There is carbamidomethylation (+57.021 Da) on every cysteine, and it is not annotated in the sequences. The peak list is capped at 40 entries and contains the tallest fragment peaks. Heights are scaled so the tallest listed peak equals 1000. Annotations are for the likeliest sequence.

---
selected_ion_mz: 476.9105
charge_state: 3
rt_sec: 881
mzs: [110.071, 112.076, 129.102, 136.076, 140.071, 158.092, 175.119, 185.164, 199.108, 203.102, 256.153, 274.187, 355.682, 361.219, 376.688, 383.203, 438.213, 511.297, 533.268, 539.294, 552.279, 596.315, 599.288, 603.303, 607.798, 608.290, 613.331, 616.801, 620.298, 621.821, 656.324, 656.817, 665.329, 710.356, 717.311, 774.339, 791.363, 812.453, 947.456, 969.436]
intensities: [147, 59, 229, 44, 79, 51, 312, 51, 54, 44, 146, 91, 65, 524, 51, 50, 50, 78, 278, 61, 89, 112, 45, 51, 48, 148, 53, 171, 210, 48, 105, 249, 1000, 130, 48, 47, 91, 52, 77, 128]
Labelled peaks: {"175.119": "y1", "274.187": "y2", "361.219": "y3", "533.268": "y5", "620.298": "y6", "791.363": "y8", "947.456": "y10", "552.279": "y11^2", "616.801": "y12^2", "665.329": "y13^2", "539.294": "b5", "158.092": "y1-17", "717.311": "y7-17", "774.339": "y8-17", "607.798": "y12-18^2", "608.290": "y12-17^2", "656.324": "y13-18^2", "656.817": "y13-17^2", "511.297": "a5", "383.203": "int. PER", "596.315": "int. PERGVG"}
Candidates, best first: {"VPERGVGNSGDSVR": "99%"}
Theoretical neutral mass: 1427.7117 Da; Matched intensity: 72%; Bonds covered: 11 of 13; Precursor neutral mass: 1427.710 Da

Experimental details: Sample details: run type: standard. Fragmentation | HCD. The peptides are synthetic standards.